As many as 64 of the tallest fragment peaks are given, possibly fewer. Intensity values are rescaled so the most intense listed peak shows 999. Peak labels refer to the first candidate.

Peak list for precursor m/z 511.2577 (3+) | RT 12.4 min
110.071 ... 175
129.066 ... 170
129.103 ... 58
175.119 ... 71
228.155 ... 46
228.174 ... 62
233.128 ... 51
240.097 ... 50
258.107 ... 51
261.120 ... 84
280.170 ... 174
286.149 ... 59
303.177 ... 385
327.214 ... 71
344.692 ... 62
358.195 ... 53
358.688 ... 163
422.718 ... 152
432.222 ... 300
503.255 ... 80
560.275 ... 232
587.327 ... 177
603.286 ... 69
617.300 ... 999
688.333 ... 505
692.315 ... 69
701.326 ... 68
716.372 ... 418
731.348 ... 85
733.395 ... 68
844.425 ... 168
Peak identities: y_1 +R at 175.119; y_2 +Q at 303.177; y_3 +E at 432.222; y_4 +A at 503.255; y_5 +G at 560.275; y_6 +G at 617.300; y_7 +A at 688.333; y_11^2 at 603.286; b_3 +LGR at 327.214; b_5 +PY at 587.327; b_6 +E at 716.372; b_6^2 at 358.688; b_7 +Q at 844.425; b_7^2 at 422.718; y_2-NH3 at 286.149; y_13-NH3^2 at 701.326; internal AG at 129.066; internal EQ-H2O at 240.097; internal EQ at 258.107
Proposed peptides:
1. LGRPYEQAGGAEQR 0.99
Mass error: -1.7 ppm; Matched intensity: 81%; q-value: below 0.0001; From protein: Histidine protein kinase DivJ (divJ, Q03228); Residues: 498-511; Protein's organism: Caulobacter vibrioides; Precursor neutral mass: 1530.751 Da; Stretches of unproven order: L1-R3, P4-Y5

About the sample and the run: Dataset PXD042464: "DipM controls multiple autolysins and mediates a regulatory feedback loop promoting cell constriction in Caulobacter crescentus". Source species: Caulobacter vibrioides. For digestion, trypsin was used. Mass spectrometer: Q Exactive Plus. Fragmentation method: HCD.